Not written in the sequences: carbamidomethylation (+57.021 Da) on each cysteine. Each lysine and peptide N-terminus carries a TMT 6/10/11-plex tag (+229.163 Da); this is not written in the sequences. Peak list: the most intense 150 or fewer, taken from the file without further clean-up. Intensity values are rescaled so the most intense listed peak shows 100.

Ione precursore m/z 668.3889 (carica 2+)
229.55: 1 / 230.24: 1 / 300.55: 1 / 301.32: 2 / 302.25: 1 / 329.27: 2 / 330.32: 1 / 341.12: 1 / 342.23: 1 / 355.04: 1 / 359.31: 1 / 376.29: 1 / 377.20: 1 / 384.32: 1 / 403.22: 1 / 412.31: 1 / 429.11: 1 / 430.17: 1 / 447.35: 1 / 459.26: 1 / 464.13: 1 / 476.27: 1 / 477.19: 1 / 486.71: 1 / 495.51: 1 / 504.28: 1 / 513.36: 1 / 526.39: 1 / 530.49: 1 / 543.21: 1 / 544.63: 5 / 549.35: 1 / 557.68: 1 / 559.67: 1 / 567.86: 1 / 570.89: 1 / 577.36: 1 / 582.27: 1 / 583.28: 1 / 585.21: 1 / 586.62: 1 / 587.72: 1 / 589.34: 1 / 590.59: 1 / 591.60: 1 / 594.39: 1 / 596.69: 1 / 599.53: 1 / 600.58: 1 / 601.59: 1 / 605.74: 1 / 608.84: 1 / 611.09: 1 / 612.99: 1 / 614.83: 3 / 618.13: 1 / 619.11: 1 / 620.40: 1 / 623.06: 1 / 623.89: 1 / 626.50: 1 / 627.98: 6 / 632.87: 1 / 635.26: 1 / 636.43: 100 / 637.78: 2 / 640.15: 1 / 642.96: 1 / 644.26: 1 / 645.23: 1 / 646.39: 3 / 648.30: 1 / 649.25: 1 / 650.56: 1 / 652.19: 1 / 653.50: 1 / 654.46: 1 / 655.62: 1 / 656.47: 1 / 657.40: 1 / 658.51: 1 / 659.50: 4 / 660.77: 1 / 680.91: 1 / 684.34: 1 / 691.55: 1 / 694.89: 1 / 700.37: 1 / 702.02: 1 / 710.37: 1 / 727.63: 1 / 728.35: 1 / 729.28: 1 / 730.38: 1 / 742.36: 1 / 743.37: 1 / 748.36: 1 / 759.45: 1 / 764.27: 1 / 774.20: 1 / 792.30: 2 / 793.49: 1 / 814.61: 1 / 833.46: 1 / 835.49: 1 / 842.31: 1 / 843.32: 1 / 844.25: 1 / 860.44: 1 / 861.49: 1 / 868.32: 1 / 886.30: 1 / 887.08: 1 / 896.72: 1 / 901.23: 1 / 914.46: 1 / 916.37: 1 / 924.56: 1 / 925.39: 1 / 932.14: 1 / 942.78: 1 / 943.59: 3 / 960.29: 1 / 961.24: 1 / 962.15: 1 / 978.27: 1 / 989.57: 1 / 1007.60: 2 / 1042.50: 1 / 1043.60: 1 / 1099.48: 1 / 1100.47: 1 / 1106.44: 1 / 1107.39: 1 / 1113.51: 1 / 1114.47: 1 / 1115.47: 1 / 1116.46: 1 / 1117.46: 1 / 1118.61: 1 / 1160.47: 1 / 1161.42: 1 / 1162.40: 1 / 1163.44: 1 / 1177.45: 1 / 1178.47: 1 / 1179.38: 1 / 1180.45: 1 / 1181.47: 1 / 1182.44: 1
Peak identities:
- y3, 544.63
- p-H2O++, 659.50
- b7-NH3, 943.59
Candidates, best first:
1. VM[+15.9949]TNTPAK (99%)
Elemental formula: C52[13C]8H104N12[15N]2O17S; Monoisotopic mass: 1334.7634 Da; Protein: Pyrroline-5-carboxylate reductase (PRO3, P32263); Species: Saccharomyces cerevisiae; Neutral mass: 1334.763 Da; Order not fixed by the main ion series: V1-T5, P6-K8

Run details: The sample was taken from Saccharomyces cerevisiae. Sample conditions: run type: fraction series; method: TMT 2-plex, multinotch SPS-MS3, Orbitrap Fusion; fraction: fraction 1. Fragment tolerance: 0.5 m/z.